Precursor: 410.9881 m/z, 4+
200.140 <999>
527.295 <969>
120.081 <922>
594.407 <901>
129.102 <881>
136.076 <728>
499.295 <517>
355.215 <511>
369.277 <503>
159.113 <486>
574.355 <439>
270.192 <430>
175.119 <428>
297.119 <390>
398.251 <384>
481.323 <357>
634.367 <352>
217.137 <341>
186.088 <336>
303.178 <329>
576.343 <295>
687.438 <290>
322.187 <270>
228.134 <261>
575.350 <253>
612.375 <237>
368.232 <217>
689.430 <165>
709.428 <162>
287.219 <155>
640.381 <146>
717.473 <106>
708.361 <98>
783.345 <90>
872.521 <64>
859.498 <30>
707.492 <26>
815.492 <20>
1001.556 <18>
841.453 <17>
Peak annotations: 574.355 -> y5 | 687.438 -> y6 | 815.492 -> y7 | 872.521 -> y8 | 1001.556 -> y9 | 270.192 -> b2 | 398.251 -> b3 | 527.295 -> b4 | 640.381 -> b5 | 129.102 -> y1-H2O | 499.295 -> a4
Top hit: RLQELEGQIADLKK - 99%
PTMs: none
Elemental formula: C71H125N21O23
Monoisotopic mass: 1639.9257 Da
Precursor mass error: -1.5 ppm
Matched intensity: 29%
Bonds covered: 8 of 13
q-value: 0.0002
Protein's organism: Mus musculus

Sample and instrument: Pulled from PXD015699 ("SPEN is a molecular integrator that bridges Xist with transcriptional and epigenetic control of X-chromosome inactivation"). Species sampled: Mus musculus. Digestion was done with trypsin. Tandem mass spectra were obtained on Q Exactive HF-X by means of HCD fragmentation.